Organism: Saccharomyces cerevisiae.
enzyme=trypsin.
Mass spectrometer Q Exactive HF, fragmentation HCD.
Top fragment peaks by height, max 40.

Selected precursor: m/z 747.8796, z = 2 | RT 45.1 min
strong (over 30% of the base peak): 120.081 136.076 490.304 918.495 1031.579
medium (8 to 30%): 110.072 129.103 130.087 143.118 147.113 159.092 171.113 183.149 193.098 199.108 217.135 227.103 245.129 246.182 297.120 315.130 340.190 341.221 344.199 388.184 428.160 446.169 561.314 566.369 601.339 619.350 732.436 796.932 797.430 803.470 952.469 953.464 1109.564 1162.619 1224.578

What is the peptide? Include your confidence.
GSSTMIDALEPFVK - 0.99

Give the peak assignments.
- imm(F), 120.081
- y1-H2O, 129.103
- y1-NH3, 130.087
- y1, 147.113
- int EP-CO, 199.108
- int PF-CO, 217.135
- int EP, 227.103
- int PF, 245.129
- y2, 246.182
- b4-H2O, 315.130
- int LEP, 340.190
- int PFV, 344.199
- b5-H2O, 446.169
- y4, 490.304
- y5-H2O, 601.339
- y5, 619.350
- y6, 732.436
- y7, 803.470
- y8, 918.495
- y9, 1031.579
- y10, 1162.619

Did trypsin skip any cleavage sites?
The peptide contains none.

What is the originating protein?
Dihydroxyacetone kinase 1 (DAK1, P54838), residues 511 to 524.

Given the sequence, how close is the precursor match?
Referenced to the computed m/z of 747.8791, the error is +0.7 ppm.

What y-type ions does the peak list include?
y1, y2, y4, y5, y6, y7, y8, y9 and y10.